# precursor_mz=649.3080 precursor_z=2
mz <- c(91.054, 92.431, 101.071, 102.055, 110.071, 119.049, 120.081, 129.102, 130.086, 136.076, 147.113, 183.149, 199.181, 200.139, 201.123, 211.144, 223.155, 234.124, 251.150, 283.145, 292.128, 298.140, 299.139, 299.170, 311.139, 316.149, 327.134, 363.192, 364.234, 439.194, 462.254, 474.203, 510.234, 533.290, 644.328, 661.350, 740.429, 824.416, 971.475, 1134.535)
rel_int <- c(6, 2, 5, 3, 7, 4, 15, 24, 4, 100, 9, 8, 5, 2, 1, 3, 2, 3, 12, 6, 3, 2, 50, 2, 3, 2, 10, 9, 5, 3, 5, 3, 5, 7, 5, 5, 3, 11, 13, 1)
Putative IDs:
  YYFYQAVSEK, 99%
Chemical formula: C63H84N12O18
Monoisotopic mass: 1296.6027 Da
Precursor mass error: -0.9 ppm
Explained intensity: 83%
Precursor neutral mass: 1296.601 Da
Annotated peaks:
136.076: Imm-Y
299.139: a(2)
129.102: y(1)-H2O
120.081: Imm-F
971.475: y(8)
824.416: y(7)
327.134: b(2)
147.113: y(1)
363.192: y(3)
533.290: y(5)
283.145: YF-CO internal
661.350: y(6)
644.328: y(6)-NH3
510.234: FYQA internal
101.071: Imm-Q
462.254: y(4)
130.086: y(1)-NH3
439.194: FYQ internal
292.128: YQ internal
102.055: Imm-E
474.203: b(3)
311.139: YF internal
299.170: QAV internal
298.140: VSE-H2O internal
316.149: VSE internal
1134.535: y(9)

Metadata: Recorded for this sample: organism: Helicobacter pylori. The protease used was trypsin.